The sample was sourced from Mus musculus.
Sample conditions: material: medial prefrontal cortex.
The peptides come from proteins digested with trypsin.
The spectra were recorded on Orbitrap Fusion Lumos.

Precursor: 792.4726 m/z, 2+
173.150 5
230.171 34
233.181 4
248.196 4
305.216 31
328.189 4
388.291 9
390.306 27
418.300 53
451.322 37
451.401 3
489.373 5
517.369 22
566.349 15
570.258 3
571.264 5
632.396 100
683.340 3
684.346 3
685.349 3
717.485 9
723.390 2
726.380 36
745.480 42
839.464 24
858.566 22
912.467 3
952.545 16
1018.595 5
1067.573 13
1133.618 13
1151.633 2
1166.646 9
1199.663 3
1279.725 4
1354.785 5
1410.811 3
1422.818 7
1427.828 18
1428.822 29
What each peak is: 451.322 [y1 +K[TMTpro]] | 566.349 [y2 +D] | 726.380 [y3 +C[Carbamidomethyl]] | 839.464 [y4 +I] | 952.545 [y5 +I] | 1067.573 [y6 +D] | 1166.646 [y7 +V] | 418.300 [b1 +[TMTpro]-L] | 517.369 [b2 +V] | 632.396 [b3 +D] | 745.480 [b4 +I] | 858.566 [b5 +I] | 1018.595 [b6 +C[Carbamidomethyl]] | 1133.618 [b7 +D] | 390.306 [a1] | 489.373 [a2] | 717.485 [a4] | 328.189 [int. VDI] | 305.216 [whole tag]
Match: [TMTpro]-LVDIIC[Carbamidomethyl]DK[TMTpro] (prob. 99%)
Modifications: a TMTpro tag on the N-terminus, carbamidomethylation on C6 and a TMTpro tag on K8 | Calculated mass: 1582.9250 Da | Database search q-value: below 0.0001 | Measured neutral mass: 1582.931 Da